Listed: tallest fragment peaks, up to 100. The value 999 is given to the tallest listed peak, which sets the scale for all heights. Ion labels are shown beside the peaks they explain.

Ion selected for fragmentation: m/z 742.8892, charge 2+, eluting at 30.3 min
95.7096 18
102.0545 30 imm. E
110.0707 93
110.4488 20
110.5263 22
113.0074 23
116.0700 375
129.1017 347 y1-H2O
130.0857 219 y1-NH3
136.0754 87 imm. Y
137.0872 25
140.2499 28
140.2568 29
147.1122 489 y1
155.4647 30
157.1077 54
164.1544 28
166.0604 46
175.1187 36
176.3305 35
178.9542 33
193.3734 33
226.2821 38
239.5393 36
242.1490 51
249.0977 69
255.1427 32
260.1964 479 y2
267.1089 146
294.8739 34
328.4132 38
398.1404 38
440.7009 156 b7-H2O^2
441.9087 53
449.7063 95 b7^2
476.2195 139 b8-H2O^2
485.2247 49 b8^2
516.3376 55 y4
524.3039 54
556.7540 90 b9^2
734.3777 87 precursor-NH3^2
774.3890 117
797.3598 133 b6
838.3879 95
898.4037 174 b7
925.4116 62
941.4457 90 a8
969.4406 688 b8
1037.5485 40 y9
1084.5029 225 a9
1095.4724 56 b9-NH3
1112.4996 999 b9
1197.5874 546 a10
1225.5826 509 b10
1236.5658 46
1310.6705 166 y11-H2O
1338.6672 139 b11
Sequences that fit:
* RQYYGETAE[Methyl]ILK | 0.90
Elemental formula: C67H105N17O21 | Calculated mass: 1483.7671 Da | Share of listed intensity explained: 77% | Backbone bonds with an ion: 7 of 11 | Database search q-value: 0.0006 | Observed mass: 1483.764 Da | Stretches of unproven order: R1-Y3, Y4-E6

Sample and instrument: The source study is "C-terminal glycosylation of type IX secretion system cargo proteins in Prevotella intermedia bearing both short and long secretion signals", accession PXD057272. Material from Prevotella intermedia ATCC 25611 = DSM 20706 was analysed. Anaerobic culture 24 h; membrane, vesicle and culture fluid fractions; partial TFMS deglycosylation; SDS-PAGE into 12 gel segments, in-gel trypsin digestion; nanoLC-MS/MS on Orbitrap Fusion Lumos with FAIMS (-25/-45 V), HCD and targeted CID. Conditions of this sample: strain: ATCC 25611; medium: brain-heart infusion and tryptic soy broth with hemin, vitamin K and cysteine; time: 24 h growth. Digestion of the proteins employed trypsin. The instrument was Orbitrap Fusion Lumos.